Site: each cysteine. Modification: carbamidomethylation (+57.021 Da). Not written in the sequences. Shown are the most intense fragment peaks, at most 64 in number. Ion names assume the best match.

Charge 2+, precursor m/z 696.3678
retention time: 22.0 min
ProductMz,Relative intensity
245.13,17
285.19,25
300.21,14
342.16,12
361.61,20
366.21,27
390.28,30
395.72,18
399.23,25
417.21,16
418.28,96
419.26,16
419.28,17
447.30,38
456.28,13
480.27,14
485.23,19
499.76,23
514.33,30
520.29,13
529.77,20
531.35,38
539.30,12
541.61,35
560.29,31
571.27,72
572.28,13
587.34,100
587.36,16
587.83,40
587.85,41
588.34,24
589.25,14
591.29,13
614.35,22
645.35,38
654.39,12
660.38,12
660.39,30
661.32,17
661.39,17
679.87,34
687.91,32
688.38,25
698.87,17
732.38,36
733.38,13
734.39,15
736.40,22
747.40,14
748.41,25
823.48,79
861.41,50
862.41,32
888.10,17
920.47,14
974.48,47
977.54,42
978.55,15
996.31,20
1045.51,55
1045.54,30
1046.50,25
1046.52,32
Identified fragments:
| m/z | ion |
|---|---|
| 419.28 | y3 |
| 645.35 | y5 |
| 732.38 | y6 |
| 861.41 | y7 |
| 974.48 | y8 |
| 1045.51 | y9 |
| 587.34 | y10²⁺ |
| 418.28 | b4 |
| 531.35 | b5 |
| 660.39 | b6 |
| 747.40 | b7 |
| 245.13 | y2-H2O |
| 514.33 | b5-NH3 |
| 390.28 | a4 |
| 733.38 | y6+i |
| 862.41 | y7+i |
Best match: FAKALESPERPF
ID confidence: 0.99
Other possibilities: none
Molecular formula: C65H98N16O18
Precursor error: -2.5 ppm
Intensity explained: 36%
Bond coverage: 7 of 11
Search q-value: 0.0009
Protein match: Phosphoglycerate kinase 1 (PGK1, P00558)
Location: 197-208
Protein's organism: Homo sapiens
Residues whose order the peaks leave open: F1-A2, P8-E9, R10-F12

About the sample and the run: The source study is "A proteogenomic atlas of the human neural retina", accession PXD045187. Sample: Homo sapiens. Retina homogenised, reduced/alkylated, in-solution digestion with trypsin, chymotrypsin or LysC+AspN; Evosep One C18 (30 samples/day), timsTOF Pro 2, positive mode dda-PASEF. Conditions of this sample: material: neural retina; clinical group: healthy (no visual impairment). The proteins were cleaved with chymotrypsin. Mass spectrometer: timsTOF Pro 2. Fragment tolerance: 0.5 m/z.